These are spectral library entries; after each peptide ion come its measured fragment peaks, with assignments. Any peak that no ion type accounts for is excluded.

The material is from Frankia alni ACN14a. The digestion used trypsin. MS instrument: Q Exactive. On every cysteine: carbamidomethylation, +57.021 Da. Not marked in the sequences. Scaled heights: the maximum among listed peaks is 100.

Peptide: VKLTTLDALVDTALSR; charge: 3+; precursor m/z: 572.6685
145.097,3.6 [internal TA-CO]
157.133,6.2 [internal AL-CO]
158.092,4.3 [y(1)-NH3]
173.092,3.6 [internal TA]
173.128,4.1 [internal LS-CO]
175.119,24.2 [y(1)]
185.128,4.5 [internal AL]
185.165,17.7 [internal LV-CO]
187.107,4.9 [internal VD-CO]
187.144,5.0 [internal LT-CO]
197.129,3.3 [internal LT-H2O]
201.123,4.6 [internal LS]
213.159,6.8 [internal LV]
215.103,5.9 [internal VD]
215.139,3.2 [internal LT]
217.081,4.1 [internal DT]
228.172,5.1 [b(2)]
245.124,5.7 [y(2)-NH3]
262.151,11.7 [y(2)]
270.108,5.6 [internal DTA-H2O]
288.117,3.3 [internal DTA]
300.155,5.4 [internal LDA]
358.207,3.6 [y(3)-NH3]
375.235,21.7 [y(3)]
401.201,3.6 [internal TLDA]
421.754,3.3 [b(8)^2]
446.272,26.6 [y(4)]
547.320,52.6 [y(5)]
644.335,15.7 [y(6)-H2O]
656.431,3.4 [b(6)]
662.347,100.0 [y(6)]
743.410,14.2 [y(7)-H2O]
761.414,50.5 [y(7)]
771.460,9.9 [b(7)]
842.498,29.6 [b(8)]
874.506,5.8 [y(8)]
927.586,3.2 [a(9)]
937.567,4.7 [b(9)-H2O]
955.582,20.5 [b(9)]
Confidence: 98%

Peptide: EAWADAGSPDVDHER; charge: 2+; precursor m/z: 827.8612
159.092,100.0 [immonium W]
173.092,7.8 [a(2)]
175.119,21.4 [y(1)]
183.076,5.6 [b(2)-H2O]
187.071,1.8 [internal AD]
201.088,8.9 [b(2)]
230.128,5.9 [internal AW-CO]
258.126,10.7 [internal AW]
304.163,6.4 [y(2)]
315.132,2.3 [internal ADAG]
369.156,24.8 [b(3)-H2O]
373.150,17.6 [internal WAD]
387.166,20.3 [b(3)]
434.204,2.8 [y(7)^2]
440.192,7.9 [b(4)-H2O]
441.221,37.1 [y(3)]
444.188,3.3 [internal AWAD]
458.203,9.1 [b(4)]
477.717,2.6 [y(8)^2]
541.749,2.5 [y(10)^2]
555.223,6.4 [b(5)-H2O]
556.250,12.0 [y(4)]
573.235,2.6 [b(5)]
599.254,5.3 [y(11)^2]
626.263,2.8 [b(6)-H2O]
634.786,3.3 [y(12)^2]
644.270,2.5 [b(6)]
655.314,25.3 [y(5)]
701.287,1.8 [b(7)]
719.309,5.9 [y(13)-NH3^2]
727.819,2.3 [y(13)^2]
728.321,2.5 [y(13)^2 13C]
770.331,3.0 [y(6)]
788.333,2.0 [b(8)]
818.852,3.3 [parent-H2O^2]
867.394,66.1 [y(7)]
954.427,20.4 [y(8)]
993.452,2.9 [y(9)-H2O]
994.434,3.3 [y(9)-NH3]
1011.450,60.3 [y(9)]
1064.486,2.6 [y(10)-H2O]
1082.485,40.7 [y(10)]
1179.515,2.9 [y(11)-H2O]
1180.507,5.5 [y(11)-NH3]
1197.512,48.2 [y(11)]
1250.553,3.0 [y(12)-H2O]
1268.552,33.7 [y(12)]
Confidence: 99%